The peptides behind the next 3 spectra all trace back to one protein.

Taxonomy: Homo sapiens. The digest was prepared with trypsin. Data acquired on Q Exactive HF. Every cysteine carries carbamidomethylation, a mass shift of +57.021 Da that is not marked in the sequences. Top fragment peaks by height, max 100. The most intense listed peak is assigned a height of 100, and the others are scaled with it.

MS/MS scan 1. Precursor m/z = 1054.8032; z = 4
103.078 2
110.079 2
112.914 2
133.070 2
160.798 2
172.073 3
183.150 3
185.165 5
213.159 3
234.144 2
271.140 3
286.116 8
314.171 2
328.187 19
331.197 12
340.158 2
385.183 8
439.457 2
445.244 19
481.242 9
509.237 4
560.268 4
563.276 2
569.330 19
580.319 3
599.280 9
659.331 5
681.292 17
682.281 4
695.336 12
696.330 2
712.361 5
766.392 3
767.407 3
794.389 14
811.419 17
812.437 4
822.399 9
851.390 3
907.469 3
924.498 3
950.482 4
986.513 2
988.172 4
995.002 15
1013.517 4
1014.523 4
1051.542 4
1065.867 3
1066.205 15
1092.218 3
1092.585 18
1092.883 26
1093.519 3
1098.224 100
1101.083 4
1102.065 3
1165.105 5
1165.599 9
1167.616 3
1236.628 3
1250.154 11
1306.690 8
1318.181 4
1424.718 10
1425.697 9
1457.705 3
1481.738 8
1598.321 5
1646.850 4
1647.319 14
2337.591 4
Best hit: IVDVNGNVLPPGQEGDIGIQVLPNRPFGLFTHYVDNPSK - very high, 99%
Fragment assignments:
172.073  int(NG)
185.165  a2
213.159  b2
234.144  y2
271.140  int(VNG)
286.116  int(NGN)
314.171  y3-NH3
328.187  b3
331.197  y3
385.183  int(VNGN)
445.244  y4
509.237  int(PPGQE)
560.268  y5
580.319  b6-H2O
659.331  y6
695.336  b7-NH3
712.361  b7
794.389  b8-NH3
811.419  b8
822.399  y7
924.498  b9
995.002  y17^2
1014.523  y27^3
1051.542  y18^2
1065.867  y29^3
1092.585  y19-NH3^2
1098.224  y30^3
1101.083  y19^2
1165.105  y20^2
1165.599  y20^2 iso1
1250.154  y22^2
1306.690  y23^2
1598.321  y29^2
1646.850  y30^2

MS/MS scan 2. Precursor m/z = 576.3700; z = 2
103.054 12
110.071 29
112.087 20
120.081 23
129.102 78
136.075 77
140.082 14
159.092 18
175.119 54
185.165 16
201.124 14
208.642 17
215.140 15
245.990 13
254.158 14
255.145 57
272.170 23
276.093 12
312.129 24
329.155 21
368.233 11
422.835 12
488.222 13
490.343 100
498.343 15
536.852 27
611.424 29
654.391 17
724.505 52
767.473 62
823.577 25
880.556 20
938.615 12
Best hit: GDRVILILPR - high, 90%
Fragment assignments:
112.087  Imm-R-NH3
175.119  y1
255.145  y2-NH3
272.170  y2
312.129  b3-NH3
329.155  b3
368.233  y3-NH3
490.343  y8^2
498.343  y4
611.424  y5
654.391  b6
724.505  y6
767.473  b7
823.577  y7
880.556  b8

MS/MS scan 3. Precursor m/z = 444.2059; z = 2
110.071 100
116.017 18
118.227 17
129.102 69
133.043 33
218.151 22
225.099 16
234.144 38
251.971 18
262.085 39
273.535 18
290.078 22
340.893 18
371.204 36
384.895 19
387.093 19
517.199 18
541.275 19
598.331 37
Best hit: CENLHSK - high, 90%
Fragment assignments:
110.071  Imm-H
129.102  y1-H2O
133.043  a1
225.099  int(HS)
234.144  y2
262.085  a2
290.078  b2
371.204  y3
387.093  b3-NH3
517.199  b4
598.331  y5

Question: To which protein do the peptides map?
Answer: Acyl-coenzyme A synthetase ACSM3, mitochondrial (ACSM3, Q53FZ2).

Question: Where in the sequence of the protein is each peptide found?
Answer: GDRVILILPR (120-129), CENLHSK (188-194), IVDVNGNVLPPGQEGDIGIQVLPNRPFGLFTHYVDNPSK (409-447).

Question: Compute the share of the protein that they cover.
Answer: 56/586 residues (10%).